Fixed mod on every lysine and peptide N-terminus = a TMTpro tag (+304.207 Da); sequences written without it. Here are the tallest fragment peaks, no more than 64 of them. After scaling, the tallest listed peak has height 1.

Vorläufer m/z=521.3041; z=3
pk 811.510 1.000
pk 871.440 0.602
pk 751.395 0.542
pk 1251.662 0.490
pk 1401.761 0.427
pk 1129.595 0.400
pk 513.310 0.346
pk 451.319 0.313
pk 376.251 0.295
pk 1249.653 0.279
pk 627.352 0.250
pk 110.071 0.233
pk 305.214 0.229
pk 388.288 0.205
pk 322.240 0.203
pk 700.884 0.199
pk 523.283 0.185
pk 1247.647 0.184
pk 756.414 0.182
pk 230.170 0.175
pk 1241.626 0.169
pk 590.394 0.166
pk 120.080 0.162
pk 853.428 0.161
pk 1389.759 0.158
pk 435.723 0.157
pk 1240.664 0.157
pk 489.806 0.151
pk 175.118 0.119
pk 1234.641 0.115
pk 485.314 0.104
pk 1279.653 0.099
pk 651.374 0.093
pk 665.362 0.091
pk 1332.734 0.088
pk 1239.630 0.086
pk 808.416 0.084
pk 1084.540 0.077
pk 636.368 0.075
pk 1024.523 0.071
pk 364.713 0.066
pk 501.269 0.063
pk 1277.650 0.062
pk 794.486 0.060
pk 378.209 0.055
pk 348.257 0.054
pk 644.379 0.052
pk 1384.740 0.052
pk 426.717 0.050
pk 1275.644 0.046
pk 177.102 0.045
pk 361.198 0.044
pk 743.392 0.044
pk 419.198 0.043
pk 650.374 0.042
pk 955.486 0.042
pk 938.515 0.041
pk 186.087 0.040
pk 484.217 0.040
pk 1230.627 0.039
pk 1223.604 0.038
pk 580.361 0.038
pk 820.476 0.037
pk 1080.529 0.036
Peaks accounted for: 451.319: y(1) +K; 811.510: y(4) +GFR; 523.283: b(1) +W(+31.99); 636.368: b(2) +L; 751.395: b(3) +D; 808.416: b(4) +G; 955.486: b(5) +F; 590.394: y(2)-NH3; 794.486: y(4)-NH3; 361.198: internal GFR; 120.080: imm(F); 305.214: whole tag
Match: W(+31.99)LDGFRK
Reliability: probable
Close rivals: none found
Modified residues: dioxidation on W1
Monoisotopic mass: 1560.8910 Da
Mass error: -0.3 ppm
Intensity explained: 28%
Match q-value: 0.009
Observed mass: 1560.890 Da
Order taken from the database: none

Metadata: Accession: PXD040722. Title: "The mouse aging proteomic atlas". Source organism: Mus musculus. Proteomic atlas of aging across eight mouse tissues (aorta, brain, heart, kidney, liver, lung, gastrocnemius muscle, abdominal skin) from male mice aged 6, 15, 24 and 30 months, with 4 biological replicates per age. Whole-tissue lysates and, for five tissues, a low-soluble protein-enriched fraction were analysed with TMT16plex labelling, so each multiplexed run combines all ages. Conditions of this sample: strain: C57BL/6J; genotype: wild type; mixed in run: ages 6, 15, 24 and 30 months. Digestion protease: trypsin. Run on Orbitrap Fusion Lumos.